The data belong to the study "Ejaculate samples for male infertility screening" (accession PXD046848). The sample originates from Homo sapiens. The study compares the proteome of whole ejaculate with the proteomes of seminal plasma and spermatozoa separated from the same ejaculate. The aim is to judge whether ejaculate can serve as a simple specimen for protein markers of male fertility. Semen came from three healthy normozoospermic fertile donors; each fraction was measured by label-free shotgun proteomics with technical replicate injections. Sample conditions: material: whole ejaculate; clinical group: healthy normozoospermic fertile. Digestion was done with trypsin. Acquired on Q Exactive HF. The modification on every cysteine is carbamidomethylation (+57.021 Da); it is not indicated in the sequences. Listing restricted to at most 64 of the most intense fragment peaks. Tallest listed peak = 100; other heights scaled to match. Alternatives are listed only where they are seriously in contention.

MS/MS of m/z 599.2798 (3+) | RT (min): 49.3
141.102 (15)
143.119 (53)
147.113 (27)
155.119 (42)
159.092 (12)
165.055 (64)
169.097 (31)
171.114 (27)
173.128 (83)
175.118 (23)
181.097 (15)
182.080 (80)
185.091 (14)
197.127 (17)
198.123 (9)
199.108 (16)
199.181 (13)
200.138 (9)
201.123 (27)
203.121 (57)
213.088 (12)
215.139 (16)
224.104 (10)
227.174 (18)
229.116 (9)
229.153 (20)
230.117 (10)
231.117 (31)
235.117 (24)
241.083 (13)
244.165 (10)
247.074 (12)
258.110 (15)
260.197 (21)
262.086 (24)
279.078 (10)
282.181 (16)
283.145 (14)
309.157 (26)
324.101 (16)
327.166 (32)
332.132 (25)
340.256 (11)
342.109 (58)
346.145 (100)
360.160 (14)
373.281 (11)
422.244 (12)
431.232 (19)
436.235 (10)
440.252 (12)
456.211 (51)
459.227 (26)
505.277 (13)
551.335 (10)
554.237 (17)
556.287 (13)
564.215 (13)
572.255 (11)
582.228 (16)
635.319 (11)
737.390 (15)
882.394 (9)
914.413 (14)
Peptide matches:
  VMDLPTQEPALGTTCY (0.90)
Molecular formula: C77H122N18O27S2; Calculated mass: 1794.8168 Da; Share of listed intensity explained: 39%; Backbone bonds with an ion: 7 of 15; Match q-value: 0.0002; Precursor neutral mass: 1794.818 Da; Order not shown by the fragments: V1-M2, T6-E8, P9-T14
Explained peaks: y1 = 182.080, a2 = 203.121, b2 = 231.117, int(PAL) = 282.181, int(PTQ-18) = 309.157, y2-18 = 324.101, int(PTQ) = 327.166, y2 = 342.109, b3 = 346.145, int(MDL) = 360.160, a4 = 431.232, int(LPTQ) = 440.252, int(PTQE) = 456.211, b4 = 459.227, b5 = 556.287, y8 = 882.394, b8 = 914.413